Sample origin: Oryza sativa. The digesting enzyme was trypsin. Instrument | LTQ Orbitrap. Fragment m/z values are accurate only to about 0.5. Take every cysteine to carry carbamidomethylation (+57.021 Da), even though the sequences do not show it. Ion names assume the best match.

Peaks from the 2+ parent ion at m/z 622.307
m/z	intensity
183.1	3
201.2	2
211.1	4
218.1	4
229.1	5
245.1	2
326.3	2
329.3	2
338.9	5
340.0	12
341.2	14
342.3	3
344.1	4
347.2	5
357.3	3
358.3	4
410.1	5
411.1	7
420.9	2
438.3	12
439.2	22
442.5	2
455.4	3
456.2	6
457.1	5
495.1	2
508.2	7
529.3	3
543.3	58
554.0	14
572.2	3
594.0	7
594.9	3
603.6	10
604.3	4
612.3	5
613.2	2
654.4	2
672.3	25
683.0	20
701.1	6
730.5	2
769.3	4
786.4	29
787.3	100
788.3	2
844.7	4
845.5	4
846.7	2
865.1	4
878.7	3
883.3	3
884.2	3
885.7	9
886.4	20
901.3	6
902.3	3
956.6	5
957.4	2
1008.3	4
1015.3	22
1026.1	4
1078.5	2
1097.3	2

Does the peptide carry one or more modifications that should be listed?
No, none to report.

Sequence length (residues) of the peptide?
Its length is 11 residues.

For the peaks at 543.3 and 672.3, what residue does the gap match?
The gap equals 129.0 and corresponds to glutamate (E), which has a residue mass of 129.0.

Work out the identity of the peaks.
218.1 y2 +AK
347.2 y3 +E
543.3 y5 +PV
672.3 y6 +E
787.3 y7 +D
886.4 y8 +V
1015.3 y9 +E
508.2 y9 2+
229.1 b2 +EV
457.1 b4 +EV
572.2 b5 +D
1097.3 b10
654.4 y6-H2O
769.3 y7-H2O
211.1 b2-H2O
340.0 b3-H2O
439.2 b4-H2O
788.3 y7 isotope

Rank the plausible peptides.
EVEVDEPVEAK, 99%

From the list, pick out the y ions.
y2, y3, y5, y6, y7, y8 and y9.

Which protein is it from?
SAM domain-containing protein (OsJ_36277, B9GDE8), residues 455 to 465; the same sequence is also encoded elsewhere (other genes: 1).